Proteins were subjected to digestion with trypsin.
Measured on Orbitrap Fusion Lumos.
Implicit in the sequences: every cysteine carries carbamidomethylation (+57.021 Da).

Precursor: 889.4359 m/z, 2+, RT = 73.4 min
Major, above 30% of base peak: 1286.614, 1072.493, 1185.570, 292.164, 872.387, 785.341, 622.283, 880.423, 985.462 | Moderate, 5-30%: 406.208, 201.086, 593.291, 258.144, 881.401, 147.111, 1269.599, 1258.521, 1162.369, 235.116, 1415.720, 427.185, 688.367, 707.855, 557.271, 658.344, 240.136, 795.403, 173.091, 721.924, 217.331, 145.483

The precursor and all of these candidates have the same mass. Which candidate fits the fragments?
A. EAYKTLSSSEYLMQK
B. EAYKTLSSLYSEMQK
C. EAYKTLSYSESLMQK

B. Number of matched b and y ions: 9 for A, 11 for B and 9 for C.

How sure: high
Marked peaks:
| m/z | ion |
|---|---|
| 147.111 | y(1) |
| 406.208 | y(3) |
| 622.283 | y(5) |
| 785.341 | y(6) |
| 985.462 | y(8) |
| 1072.493 | y(9) |
| 1185.570 | y(10) |
| 1286.614 | y(11) |
| 707.855 | y(12)++ |
| 201.086 | b(2) |
| 593.291 | b(5) |
| 258.144 | y(2)-NH3 |
| 881.401 | y(7)-NH3 |
| 1269.599 | y(11)-NH3 |
| 688.367 | b(6)-H2O |
| 173.091 | a(2) |
| 880.423 | precursor-H2O++ |
| 292.164 | YK internal |